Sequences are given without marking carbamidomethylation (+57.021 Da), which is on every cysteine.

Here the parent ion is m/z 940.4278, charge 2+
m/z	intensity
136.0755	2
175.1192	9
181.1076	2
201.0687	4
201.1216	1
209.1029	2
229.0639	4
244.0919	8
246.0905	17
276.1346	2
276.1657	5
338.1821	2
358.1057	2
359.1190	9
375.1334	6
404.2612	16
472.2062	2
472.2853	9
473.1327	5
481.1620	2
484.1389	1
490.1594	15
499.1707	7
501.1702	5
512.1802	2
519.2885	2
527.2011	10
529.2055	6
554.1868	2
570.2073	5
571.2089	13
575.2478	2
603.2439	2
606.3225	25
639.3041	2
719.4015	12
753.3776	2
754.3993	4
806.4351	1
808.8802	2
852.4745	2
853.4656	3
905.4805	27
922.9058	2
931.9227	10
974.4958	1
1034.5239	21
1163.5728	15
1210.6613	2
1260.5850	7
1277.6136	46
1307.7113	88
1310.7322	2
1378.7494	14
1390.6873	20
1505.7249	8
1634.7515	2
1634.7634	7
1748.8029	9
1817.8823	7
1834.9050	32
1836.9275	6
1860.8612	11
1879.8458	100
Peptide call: MNEDINEEWISDKTR (confidence 0.99)
Mods: none | Monoisotopic mass: 1878.8418 Da | Precursor mass error: -0.4 ppm | Explained intensity: 62% | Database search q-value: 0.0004 | Protein: NADH-ubiquinone oxidoreductase 75 kDa subunit, mitochondrial (NEMVEDRAFT_v1g226219, A7RI03) | Protein's organism: Nematostella vectensis | Measured neutral mass: 1878.841 Da
Fragment assignments: 175.12: y1, 276.17: y2, 404.26: y3, 519.29: y4, 606.32: y5, 719.40: y6, 905.48: y7, 1034.52: y8, 1163.57: y9, 1277.61: y10, 639.30: y10++, 1390.69: y11, 1505.72: y12, 1634.76: y13, 1748.80: y14, 246.09: b2, 375.13: b3, 490.16: b4, 603.24: b5, 1260.59: y10-NH3, 808.88: y13-H2O++, 229.06: b2-NH3, 358.11: b3-NH3, 473.13: b4-NH3, 575.25: a5, 931.92: p-NH3++, 1879.85: p, 201.12: internal IS, 244.09: internal NE, 359.12: internal NED, 472.21: internal NEDI

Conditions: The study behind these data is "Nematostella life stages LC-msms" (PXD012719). Sample species: Nematostella vectensis. The proteins had been digested by trypsin. Which instrument? Q Exactive. The peak lists were processed by MaxQuant, which moves fragments of known charge to their 1+ m/z.